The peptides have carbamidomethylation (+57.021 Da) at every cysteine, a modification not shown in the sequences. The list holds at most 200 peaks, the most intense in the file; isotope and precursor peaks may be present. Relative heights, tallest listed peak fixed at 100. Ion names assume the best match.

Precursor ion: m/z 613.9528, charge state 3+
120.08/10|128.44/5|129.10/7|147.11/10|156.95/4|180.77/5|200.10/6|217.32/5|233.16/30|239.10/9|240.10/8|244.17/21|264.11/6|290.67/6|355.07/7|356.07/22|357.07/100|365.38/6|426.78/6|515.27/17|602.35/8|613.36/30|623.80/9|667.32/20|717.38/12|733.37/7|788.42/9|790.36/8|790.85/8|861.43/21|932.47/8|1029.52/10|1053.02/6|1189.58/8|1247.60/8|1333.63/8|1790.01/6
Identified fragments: y1 = 147.11, y2 = 244.17, y5 = 602.35, y6 = 717.38, y7 = 788.42, y11 = 1189.58, y12^2+ = 623.80, y13 = 1333.63, y13^2+ = 667.32, y15^2+ = 790.36, y1-H2O = 129.10, a2 = 233.16, imm F = 120.08
Peptide matches:
- IFDMSGGDQTADTEKPK - 95%
Modified residues: none; Error: +0.5 ppm; Explained intensity: 34%; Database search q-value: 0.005; Organism: Trichoplusia ni

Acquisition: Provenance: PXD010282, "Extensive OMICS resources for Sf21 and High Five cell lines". The study's record names Spodoptera frugiperda and Trichoplusia ni. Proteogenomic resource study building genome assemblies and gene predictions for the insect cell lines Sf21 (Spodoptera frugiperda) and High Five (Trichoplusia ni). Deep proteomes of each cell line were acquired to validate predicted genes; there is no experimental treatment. The sample: strain: High Five; material: cells; extract: tryptic peptides, high pH reversed-phase prefractionated; method: MaxQuant Andromeda peak list, HCD FTMS. Protease: trypsin. Processing: isotope clusters collapsed and converted to charge 1; other peaks left as measured.